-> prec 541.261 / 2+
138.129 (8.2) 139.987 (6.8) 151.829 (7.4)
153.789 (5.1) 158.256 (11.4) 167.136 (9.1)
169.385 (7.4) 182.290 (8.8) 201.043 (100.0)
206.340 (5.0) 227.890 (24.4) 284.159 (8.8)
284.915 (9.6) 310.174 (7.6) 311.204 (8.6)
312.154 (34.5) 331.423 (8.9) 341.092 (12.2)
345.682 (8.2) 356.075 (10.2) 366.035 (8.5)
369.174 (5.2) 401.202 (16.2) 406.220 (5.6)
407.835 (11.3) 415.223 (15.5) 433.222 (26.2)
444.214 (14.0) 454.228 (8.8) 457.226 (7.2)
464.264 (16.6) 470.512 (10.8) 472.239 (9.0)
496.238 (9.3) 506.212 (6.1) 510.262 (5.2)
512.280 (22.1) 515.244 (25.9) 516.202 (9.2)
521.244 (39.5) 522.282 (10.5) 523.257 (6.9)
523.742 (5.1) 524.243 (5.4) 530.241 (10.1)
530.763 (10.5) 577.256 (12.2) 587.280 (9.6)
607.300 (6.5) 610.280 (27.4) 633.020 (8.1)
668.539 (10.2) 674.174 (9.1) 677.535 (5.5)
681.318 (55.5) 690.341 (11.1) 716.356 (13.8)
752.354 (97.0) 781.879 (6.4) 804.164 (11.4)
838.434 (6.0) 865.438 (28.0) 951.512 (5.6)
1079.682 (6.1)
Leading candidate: DTIAANGEYK [secure]
Modifications: none
Molecular formula: C46H72N12O18
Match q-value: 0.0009
Measured neutral mass: 1080.507 Da
Peak assignments:
310.174  y2
496.238  y4
610.280  y5
681.318  y6
752.354  y7
865.438  y8
433.222  y8++
401.202  b4
472.239  b5
312.154  b3-H2O
454.228  b5-H2O

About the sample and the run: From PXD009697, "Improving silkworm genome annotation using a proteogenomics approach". The analysed material came from Bombyx mori. Proteins extracted, separated by SDS-PAGE, in-gel digested; peptides analysed by shotgun nanoflow LC-MS/MS on an Ettan MDLC system coupled to an LTQ-Orbitrap. enzyme=trypsin. Acquisition instrument: LTQ Orbitrap.